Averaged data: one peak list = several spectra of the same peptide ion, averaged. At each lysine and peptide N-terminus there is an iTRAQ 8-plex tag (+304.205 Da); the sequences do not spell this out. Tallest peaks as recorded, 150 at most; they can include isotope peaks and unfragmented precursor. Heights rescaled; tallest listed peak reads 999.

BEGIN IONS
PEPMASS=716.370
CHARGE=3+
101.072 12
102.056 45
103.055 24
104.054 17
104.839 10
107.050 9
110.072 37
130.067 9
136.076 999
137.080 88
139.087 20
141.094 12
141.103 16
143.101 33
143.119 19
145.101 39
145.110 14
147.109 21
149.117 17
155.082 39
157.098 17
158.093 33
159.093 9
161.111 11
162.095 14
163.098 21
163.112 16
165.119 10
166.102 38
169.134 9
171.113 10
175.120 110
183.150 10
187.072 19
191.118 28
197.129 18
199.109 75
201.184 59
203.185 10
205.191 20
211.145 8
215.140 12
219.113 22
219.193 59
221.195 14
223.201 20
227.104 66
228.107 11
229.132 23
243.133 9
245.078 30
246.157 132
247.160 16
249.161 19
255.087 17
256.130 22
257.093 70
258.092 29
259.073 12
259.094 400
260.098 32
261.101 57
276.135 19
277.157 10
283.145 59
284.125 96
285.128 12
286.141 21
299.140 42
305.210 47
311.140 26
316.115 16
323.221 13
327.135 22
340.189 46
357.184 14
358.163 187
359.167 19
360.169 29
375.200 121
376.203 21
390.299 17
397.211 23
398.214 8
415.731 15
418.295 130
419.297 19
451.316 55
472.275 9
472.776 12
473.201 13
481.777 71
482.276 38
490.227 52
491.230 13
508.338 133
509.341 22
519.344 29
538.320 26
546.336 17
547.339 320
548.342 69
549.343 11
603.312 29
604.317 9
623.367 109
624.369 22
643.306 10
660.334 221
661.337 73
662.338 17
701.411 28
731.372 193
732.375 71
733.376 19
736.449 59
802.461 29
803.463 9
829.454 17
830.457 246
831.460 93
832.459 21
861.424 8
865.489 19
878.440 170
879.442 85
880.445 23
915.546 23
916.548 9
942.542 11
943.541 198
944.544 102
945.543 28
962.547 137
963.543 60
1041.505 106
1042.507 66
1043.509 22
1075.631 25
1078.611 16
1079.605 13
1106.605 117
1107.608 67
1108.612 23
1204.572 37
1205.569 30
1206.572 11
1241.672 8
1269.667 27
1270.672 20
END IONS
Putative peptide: LEPGELYYFAGIDEAR
Reliability: very high
Molecular formula: C92[13C]7H147N22[15N]O30
Calculated monoisotopic mass: 2146.0889 Da
Backbone bonds with an ion: 14 of 15
Species: Escherichia coli
Order not fixed by the main ion series: P3-G4
Labelled peaks: 102.056 [immonium E], 136.076 [immonium Y], 137.080 [immonium Y 13C], 143.119 [int GI-CO], 155.082 [int PG], 158.093 [y1-NH3+], 171.113 [int GI], 175.120 [y1+], 187.072 [int GE], 191.118 [int FA-CO], 199.109 [int EP-CO], 215.140 [int EL-CO], 219.113 [int FA], 227.104 [int EP], 228.107 [int EP 13C], 229.132 [y2-NH3+], 243.133 [int EL], 245.078 [int DE], 246.157 [y2+], 247.160 [y2+ 13C], 249.161 [int LY-CO], 276.135 [int FAG], 277.157 [int LY], 283.145 [int YF-CO], 284.125 [int EPG], 285.128 [int EPG 13C], 286.141 [int GID], 299.140 [int YY-CO], 305.210 [cleaved tag], 311.140 [int YF], 316.115 [int DEA], 327.135 [int YY], 357.184 [y3-H2O+], 358.163 [int IDE], 359.167 [int IDE 13C], 375.200 [y3+], 376.203 [y3+ 13C], 390.299 [a1+], 397.211 [int PGEL], 398.214 [int PGEL 13C], 418.295 [b1+], 419.297 [b1+ 13C], 473.201 [y4-NH3+], 490.227 [y4+], 491.230 [y4+ 13C], 519.344 [a2+], 547.339 [b2+], 548.342 [b2+ 13C], 549.343 [b2+ 13C2], 603.312 [y5+], 604.317 [y5+ 13C], 643.306 [y6-NH3+], 660.334 [y6+], 661.337 [y6+ 13C], 662.338 [y6+ 13C2], 701.411 [b4+], 731.372 [y7+], 732.375 [y7+ 13C], 733.376 [y7+ 13C2], 802.461 [a5+], 803.463 [a5+ 13C], 830.457 [b5+], 831.460 [b5+ 13C], 832.459 [b5+ 13C2], 878.440 [y8+], 879.442 [y8+ 13C], 880.445 [y8+ 13C2], 915.546 [a6+], 916.548 [a6+ 13C], 943.541 [b6+], 944.544 [b6+ 13C], 945.543 [b6+ 13C2], 1041.505 [y9+], 1042.507 [y9+ 13C], 1043.509 [y9+ 13C2], 1078.611 [a7+], 1079.605 [a7+ 13C], 1106.605 [b7+], 1107.608 [b7+ 13C], 1108.612 [b7+ 13C2], 1204.572 [y10+], 1205.569 [y10+ 13C], 1206.572 [y10+ 13C2], 1241.672 [a8+], 1269.667 [b8+], 1270.672 [b8+ 13C]

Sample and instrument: This sample is of Escherichia coli origin. Acquired with HCD fragmentation.